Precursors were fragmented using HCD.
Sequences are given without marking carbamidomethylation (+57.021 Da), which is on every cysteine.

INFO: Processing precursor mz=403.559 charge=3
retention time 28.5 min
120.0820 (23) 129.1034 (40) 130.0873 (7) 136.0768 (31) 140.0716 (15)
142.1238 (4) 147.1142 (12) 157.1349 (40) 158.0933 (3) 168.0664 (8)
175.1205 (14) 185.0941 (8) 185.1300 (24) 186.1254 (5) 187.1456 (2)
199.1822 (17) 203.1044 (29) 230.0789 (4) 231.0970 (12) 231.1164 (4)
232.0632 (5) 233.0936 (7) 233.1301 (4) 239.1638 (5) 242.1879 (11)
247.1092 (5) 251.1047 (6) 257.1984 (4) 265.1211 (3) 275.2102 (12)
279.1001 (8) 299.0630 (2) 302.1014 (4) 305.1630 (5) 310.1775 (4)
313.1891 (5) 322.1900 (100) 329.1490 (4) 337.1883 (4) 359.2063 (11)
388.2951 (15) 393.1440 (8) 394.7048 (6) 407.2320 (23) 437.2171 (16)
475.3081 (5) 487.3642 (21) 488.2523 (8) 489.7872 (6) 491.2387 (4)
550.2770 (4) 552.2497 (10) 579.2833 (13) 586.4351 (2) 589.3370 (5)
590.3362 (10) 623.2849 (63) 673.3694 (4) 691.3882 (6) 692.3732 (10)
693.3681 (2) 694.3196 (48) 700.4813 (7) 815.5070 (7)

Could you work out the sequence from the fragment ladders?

Precursor at m/z 403.559 and 3+, hence neutral mass 1207.655 Da.

Take water plus a proton (19.018) as the start and read the y series from the C-terminus:
y1 147.1142: +128.0964 = K
y2 275.2102: +128.0960 = K
y3 388.2951: +113.0849 = L/I
y4 487.3642: +99.0691 = V
y5 586.4351: +99.0709 = V
y6 700.4813: +114.0462 = N
y7 815.5070: +115.0257 = D
From the final y ion to the whole peptide (MH+): 393.16 = a gap that this step does not resolve

That gives [393.16]DNVVLKK; these steps do not settle the rest. Leu and Ile weigh the same, so both are written L.

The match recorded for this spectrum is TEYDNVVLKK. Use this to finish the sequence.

393.16: TEY, 393.154 by calculation
Peptide mass: 1207.645 Da (calculated).

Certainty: very strong, 99%
Fragment matches: y_1 147.1142, y_2 275.2102, y_3 388.2951, y_4 487.3642, y_5 586.4351, y_6 700.4813, y_7 815.5070, y_8^2 489.7872, b_2 231.0970, y_1-H2O 129.1034, y_1-NH3 130.0873, y_2-H2O 257.1984, a_2 203.1044, imm(Y) 136.0768